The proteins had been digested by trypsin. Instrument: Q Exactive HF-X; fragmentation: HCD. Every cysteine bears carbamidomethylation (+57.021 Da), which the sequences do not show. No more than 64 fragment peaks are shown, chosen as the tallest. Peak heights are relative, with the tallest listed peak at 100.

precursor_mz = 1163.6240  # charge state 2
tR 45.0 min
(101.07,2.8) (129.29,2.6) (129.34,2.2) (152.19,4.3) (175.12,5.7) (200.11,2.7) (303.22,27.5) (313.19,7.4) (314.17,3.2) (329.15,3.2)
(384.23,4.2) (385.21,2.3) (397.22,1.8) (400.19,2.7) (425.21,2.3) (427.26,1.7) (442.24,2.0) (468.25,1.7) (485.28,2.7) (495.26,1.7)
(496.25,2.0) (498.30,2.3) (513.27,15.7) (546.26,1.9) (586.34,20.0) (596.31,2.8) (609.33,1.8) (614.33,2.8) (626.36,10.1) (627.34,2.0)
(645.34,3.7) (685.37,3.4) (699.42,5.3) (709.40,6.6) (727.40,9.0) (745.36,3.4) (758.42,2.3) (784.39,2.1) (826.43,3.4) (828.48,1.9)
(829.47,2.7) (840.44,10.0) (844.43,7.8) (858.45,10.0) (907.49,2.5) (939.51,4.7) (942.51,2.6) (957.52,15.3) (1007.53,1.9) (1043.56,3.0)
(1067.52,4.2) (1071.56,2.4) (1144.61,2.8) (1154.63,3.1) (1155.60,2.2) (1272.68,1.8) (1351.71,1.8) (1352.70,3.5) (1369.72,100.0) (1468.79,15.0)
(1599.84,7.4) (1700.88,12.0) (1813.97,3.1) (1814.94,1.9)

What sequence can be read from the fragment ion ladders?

The precursor sits at m/z 1163.6240 with charge 2+, so the neutral mass is 2325.233 Da.

y-ion ladder, read starting at the C-terminus, from H2O plus a proton (19.018):
y1 175.12: +156.10 = R
y2 303.22: +128.10 = K
y(n) 586.34: +283.12 = a gap that fits P + W (order open)
y(n) 699.42: +113.08 = L/I
y(n) 942.51: +243.09 = a gap that fits D + Q, or E + N, or G + W (order open)
y(n) 1043.56: +101.05 = T
y(n) 1144.61: +101.05 = T
y(n) 1272.68: +128.07 = Q
y(n) 1369.72: +97.04 = P
y(n) 1468.79: +99.07 = V
y(n) 1599.84: +131.05 = M
y(n) 1700.88: +101.04 = T
y(n) 1813.97: +113.09 = L/I
From the final y ion to the whole peptide (MH+): 512.27 = a stretch of undetermined residues

b ions read from the N-terminal end; the starting point is a proton (1.007):
b(n) 313.19: +312.18 = perhaps R + R
b(n) 384.23: +71.04 = A
b(n) 513.27: +129.04 = E
b(n) 626.36: +113.09 = L/I
b(n) 727.40: +101.04 = T
b(n) 858.45: +131.05 = M
b(n) 957.52: +99.07 = V

From these steps alone: [312.18 Da]AELTMVPQTT[243.09 Da]L[283.12 Da]KR. Any L could be I.

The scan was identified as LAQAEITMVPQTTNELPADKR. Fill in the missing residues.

The gap of 312.18 is LAQ, calculated 312.180.
The gap of 243.09 is NE, calculated 243.086.
The gap of 283.12 is PAD, calculated 283.117.
The peptide's calculated mass is 2325.200 Da.

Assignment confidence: 99%
Peak assignments:
175.12,y1
303.22,y2
586.34,y5
699.42,y6
942.51,y8
1043.56,y9
1144.61,y10
1272.68,y11
1369.72,y12
685.37,y12²⁺
1468.79,y13
1599.84,y14
1700.88,y15
1813.97,y16
907.49,y16²⁺
1007.53,y18²⁺
1071.56,y19²⁺
313.19,b3
384.23,b4
513.27,b5
626.36,b6
727.40,b7
858.45,b8
957.52,b9
1351.71,y12-H2O
1352.70,y12-NH3
495.26,b5-H2O
496.25,b5-NH3
609.33,b6-NH3
709.40,b7-H2O
840.44,b8-H2O
939.51,b9-H2O
485.28,a5
1154.63,precursor-H2O²⁺
200.11,internal AQ
314.17,internal AEI
329.15,internal QAE
397.22,internal LPAD
400.19,internal AQAE
442.24,internal QAEI
101.07,imm Q